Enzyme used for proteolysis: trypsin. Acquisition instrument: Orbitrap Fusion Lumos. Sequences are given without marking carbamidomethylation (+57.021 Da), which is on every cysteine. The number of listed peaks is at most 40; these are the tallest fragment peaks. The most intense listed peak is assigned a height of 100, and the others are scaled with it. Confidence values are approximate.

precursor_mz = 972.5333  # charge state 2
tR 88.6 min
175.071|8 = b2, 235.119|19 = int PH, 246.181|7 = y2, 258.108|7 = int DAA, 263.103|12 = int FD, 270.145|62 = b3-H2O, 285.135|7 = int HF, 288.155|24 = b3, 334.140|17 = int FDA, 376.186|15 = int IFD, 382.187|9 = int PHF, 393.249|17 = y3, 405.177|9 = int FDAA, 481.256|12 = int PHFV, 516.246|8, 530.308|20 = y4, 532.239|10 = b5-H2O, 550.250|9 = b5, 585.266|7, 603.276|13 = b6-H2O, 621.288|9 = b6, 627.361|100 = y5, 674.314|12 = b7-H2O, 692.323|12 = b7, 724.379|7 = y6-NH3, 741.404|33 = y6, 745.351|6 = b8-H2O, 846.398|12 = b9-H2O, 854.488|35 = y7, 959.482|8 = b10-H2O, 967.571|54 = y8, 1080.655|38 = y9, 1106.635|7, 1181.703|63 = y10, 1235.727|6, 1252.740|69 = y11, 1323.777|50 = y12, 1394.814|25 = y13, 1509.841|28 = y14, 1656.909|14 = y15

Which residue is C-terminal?
Lysine, K.

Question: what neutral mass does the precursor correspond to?
First m/z − 1.00728, then × 2: 1943.052 Da.

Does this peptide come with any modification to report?
The answer is no.

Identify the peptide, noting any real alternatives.
  SSIFDAAATILLNPHFVK - 99%

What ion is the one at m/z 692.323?
m/z 692.323 is assigned as b7, that is, the first 7 residues (SSIFDAA), charge 1+.